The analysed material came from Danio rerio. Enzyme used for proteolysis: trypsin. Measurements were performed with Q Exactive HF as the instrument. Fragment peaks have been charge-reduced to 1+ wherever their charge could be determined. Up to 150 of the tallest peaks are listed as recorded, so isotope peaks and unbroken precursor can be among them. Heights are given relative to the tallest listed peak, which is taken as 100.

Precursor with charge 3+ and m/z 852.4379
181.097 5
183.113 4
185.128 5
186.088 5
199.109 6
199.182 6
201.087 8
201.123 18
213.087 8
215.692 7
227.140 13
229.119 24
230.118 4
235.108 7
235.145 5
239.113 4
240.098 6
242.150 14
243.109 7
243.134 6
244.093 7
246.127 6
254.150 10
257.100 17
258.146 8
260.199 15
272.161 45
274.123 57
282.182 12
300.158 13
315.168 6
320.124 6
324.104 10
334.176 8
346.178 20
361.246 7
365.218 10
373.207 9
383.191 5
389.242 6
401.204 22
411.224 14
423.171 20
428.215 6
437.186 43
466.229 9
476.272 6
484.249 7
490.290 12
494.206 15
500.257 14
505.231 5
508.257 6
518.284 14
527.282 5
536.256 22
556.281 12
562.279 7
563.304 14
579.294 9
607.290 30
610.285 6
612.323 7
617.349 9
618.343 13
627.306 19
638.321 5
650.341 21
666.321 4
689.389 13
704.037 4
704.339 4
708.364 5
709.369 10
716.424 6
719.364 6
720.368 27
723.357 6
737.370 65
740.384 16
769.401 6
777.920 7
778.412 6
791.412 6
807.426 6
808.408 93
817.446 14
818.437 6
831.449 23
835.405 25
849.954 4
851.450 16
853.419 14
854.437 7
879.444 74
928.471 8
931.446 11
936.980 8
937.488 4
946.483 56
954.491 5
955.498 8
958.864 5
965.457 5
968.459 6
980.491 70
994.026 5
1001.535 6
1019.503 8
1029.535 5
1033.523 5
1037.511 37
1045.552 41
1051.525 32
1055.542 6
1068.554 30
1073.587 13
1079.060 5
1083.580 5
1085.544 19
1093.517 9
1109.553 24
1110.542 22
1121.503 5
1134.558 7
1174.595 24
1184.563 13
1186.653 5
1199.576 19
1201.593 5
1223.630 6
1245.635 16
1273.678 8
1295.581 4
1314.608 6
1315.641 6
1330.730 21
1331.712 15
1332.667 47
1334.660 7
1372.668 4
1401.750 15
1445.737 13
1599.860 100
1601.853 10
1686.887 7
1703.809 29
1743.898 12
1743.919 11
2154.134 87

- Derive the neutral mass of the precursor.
  Applying (m/z − 1.00728) × 3 yields 2554.292 Da.

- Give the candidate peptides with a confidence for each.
  LQGEQALNQQLSAEVEQAQETLK
Match probability: 99%

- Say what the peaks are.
  b2: 242.15
y2: 260.20
y3: 361.25
b4: 428.22
y4: 490.29
b5: 556.28
y10-NH3(2+): 579.29
b6-NH3: 610.29
y5: 618.34
b6: 627.31
y6: 689.39
b7-NH3: 723.36
b7: 740.38
y14-H2O(2+): 778.41
y7: 817.45
b8: 854.44
y8-H2O: 928.47
y8: 946.48
b9-NH3: 965.46
y9: 1045.55
y19-H2O(2+): 1055.54
b10-NH3: 1093.52
b10: 1110.54
y10: 1174.60
b11: 1223.63
y11: 1245.64
y12-NH3: 1315.64
y12: 1332.67
y13: 1445.74

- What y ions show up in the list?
  y2, y3, y4, y5, y6, y7, y8, y9, y10, y11, y12 and y13.